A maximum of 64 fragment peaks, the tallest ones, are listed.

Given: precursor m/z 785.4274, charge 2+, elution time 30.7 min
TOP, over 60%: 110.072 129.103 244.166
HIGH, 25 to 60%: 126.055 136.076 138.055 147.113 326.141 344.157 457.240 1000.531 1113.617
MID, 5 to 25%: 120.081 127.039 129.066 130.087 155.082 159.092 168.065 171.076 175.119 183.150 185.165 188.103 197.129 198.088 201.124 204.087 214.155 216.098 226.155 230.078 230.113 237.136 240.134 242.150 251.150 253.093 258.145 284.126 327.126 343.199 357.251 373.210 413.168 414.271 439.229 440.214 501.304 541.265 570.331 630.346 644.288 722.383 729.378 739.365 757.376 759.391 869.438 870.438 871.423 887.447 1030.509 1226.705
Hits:
#1 NTQIILQEESGLPK (confidence 0.99)
Modified residues: none | Monoisotopic mass: 1568.8410 Da | Precursor error: -0.5 ppm | Share of listed intensity explained: 53% | Cleavages seen: 12 of 13 | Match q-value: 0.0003 | Order taken from the database: N1-T2
Marked peaks:
| m/z | ion |
|---|---|
| 244.166 | y2 |
| 129.103 | y1-H2O |
| 344.157 | b3 |
| 1000.531 | y9 |
| 1113.617 | y10 |
| 457.240 | b4 |
| 147.113 | y1 |
| 216.098 | b2 |
| 887.447 | y8 |
| 226.155 | y2-H2O |
| 130.087 | y1-NH3 |
| 759.391 | y7 |
| 242.150 | internal QI |
| 1226.705 | y11 |
| 501.304 | y5 |
| 188.103 | a2 |
| 258.145 | internal SGL |
| 198.088 | b2-H2O |
| 230.113 | internal TQ |
| 214.155 | internal QI-CO |
| 240.134 | internal SGL-H2O |
| 327.126 | b3-NH3 |
| 630.346 | y6 |
| 440.214 | b4-NH3 |
| 439.229 | b4-H2O |
| 414.271 | y4 |
| 343.199 | internal TQI |
| 357.251 | y3 |
| 869.438 | y8-H2O |

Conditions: The origin of the sample is Trichuris suis. Proteolytic enzyme: trypsin. Instrument: Q Exactive.